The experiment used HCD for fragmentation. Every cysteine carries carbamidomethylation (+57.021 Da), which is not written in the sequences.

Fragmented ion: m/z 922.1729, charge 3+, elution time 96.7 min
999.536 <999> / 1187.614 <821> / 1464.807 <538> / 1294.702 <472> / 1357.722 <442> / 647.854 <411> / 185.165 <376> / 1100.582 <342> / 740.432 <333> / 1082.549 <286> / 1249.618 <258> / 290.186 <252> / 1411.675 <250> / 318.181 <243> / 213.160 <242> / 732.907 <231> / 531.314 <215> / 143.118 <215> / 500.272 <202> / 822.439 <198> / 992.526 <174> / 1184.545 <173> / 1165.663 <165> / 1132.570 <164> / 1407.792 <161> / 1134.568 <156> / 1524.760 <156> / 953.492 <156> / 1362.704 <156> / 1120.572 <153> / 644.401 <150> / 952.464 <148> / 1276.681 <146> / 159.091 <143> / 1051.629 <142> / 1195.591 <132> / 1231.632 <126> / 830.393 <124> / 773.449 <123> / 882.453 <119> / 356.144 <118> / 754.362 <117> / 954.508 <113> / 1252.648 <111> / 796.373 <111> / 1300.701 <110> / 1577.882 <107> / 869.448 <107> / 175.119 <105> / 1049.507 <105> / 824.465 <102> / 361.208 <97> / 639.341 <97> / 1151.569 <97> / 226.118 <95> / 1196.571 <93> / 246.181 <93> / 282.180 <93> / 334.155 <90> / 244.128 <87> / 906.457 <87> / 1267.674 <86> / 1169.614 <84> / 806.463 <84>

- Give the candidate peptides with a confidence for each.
  VIQ[+0.9840]ELRPTLNELGISTPEELGLDKV
ID confidence: near certain
Other contenders: none

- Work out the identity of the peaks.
  185.165 [a2]; 213.160 [b2]; 244.128 [internal DK]; 246.181 [y2]; 356.144 [internal PEE]; 361.208 [y3]; 500.272 [y9++]; 531.314 [y5]; 639.341 [b11-NH3++]; 644.401 [y6]; 647.854 [b11++]; 732.907 [b13++]; 740.432 [b6]; 773.449 [y7]; 999.536 [y9]; 1100.582 [y10]; 1165.663 [b10]; 1169.614 [y11-H2O]; 1187.614 [y11]; 1267.674 [y23-H2O++]; 1276.681 [y23++]; 1294.702 [b11]; 1300.701 [y12]; 1357.722 [y13]; 1407.792 [b12]; 1464.807 [b13]; 1577.882 [b14]

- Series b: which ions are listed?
  b2, b6, b10, b11, b12, b13 and b14.

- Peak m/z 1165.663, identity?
  You are looking at b10 at m/z 1165.663, which corresponds to the first 10 residues (VIQELRPTLN), charge 1+.